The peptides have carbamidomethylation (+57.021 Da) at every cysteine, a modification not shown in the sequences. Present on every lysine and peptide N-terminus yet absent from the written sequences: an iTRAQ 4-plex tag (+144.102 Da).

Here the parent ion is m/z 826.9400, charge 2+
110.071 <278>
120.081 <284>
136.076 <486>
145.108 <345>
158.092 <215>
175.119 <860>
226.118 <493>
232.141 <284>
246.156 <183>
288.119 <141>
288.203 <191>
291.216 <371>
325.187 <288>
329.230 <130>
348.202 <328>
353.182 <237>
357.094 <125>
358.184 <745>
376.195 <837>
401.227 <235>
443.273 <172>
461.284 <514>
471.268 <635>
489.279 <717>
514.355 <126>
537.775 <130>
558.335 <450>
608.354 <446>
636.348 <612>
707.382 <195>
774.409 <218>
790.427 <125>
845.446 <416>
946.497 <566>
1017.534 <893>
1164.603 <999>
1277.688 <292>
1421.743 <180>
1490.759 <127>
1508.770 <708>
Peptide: SGSLFATASEALQAR (prob. 99%)
Calculated monoisotopic mass: 1651.8651 Da
Precursor mass error: +0.2 ppm
Protein: Cation channel sperm-associated protein 3 (Catsper3, Q80W99)
Precursor neutral mass: 1651.865 Da
Ion assignments:
- 1164.603: y11
- 1017.534: y10
- 175.119: y1
- 376.195: b3
- 358.184: b3-H2O
- 489.279: b4
- 471.268: b4-H2O
- 636.348: b5
- 946.497: y9
- 461.284: a4
- 558.335: y5
- 608.354: a5
- 845.446: y8
- 145.108: tag ion
- 348.202: a3
- 1277.688: y12
- 232.141: b1
- 120.081: immonium F
- 774.409: y7
- 158.092: y1-NH3
- 707.382: b6
- 246.156: y2
- 1421.743: y14
- 288.119: int(ASE)
- 790.427: b7-H2O

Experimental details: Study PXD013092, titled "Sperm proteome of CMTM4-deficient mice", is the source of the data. The material is from Mus musculus. Sample conditions: material: sperm; itraq mix: Cmtm4 knockout and wild type. The protease used was trypsin. MS instrument: Q Exactive.